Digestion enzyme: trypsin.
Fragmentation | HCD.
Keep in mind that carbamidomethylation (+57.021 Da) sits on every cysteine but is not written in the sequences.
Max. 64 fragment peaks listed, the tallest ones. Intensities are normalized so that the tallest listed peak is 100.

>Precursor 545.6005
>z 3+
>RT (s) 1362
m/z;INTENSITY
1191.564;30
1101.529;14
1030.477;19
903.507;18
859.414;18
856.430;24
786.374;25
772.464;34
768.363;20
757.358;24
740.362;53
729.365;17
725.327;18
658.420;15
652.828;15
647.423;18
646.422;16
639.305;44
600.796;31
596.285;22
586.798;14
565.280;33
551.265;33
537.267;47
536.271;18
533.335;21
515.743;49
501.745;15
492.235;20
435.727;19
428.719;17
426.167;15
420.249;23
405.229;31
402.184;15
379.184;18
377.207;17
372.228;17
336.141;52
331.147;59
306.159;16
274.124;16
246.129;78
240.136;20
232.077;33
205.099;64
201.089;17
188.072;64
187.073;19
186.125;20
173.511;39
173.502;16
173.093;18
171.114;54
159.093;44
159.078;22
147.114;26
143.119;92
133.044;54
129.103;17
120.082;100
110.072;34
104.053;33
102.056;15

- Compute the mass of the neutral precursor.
  First m/z − 1.00728, then × 3: 1633.780 Da.

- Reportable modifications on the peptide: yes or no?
  No, there is none to report.

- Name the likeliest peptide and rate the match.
  VACIGAWHPAHVMW [99%]

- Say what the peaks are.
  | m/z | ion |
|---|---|
| 143.119 | a2 |
| 205.099 | y1 |
| 331.147 | b3 |
| 133.044 | immonium C(cam) |
| 171.114 | b2 |
| 740.362 | y6 |
| 336.141 | y2 |
| 159.093 | immonium W |
| 110.072 | immonium H |
| 104.053 | immonium M |
| 405.229 | PAHV internal |
| 600.796 | b11(2+) |
| 1191.564 | y10 |
| 596.285 | y10(2+) |
| 768.363 | y13(2+) |
| 536.271 | PAHVM internal |
| 306.159 | HPA internal |
| 652.828 | y11(2+) |
| 402.184 | ACIG internal |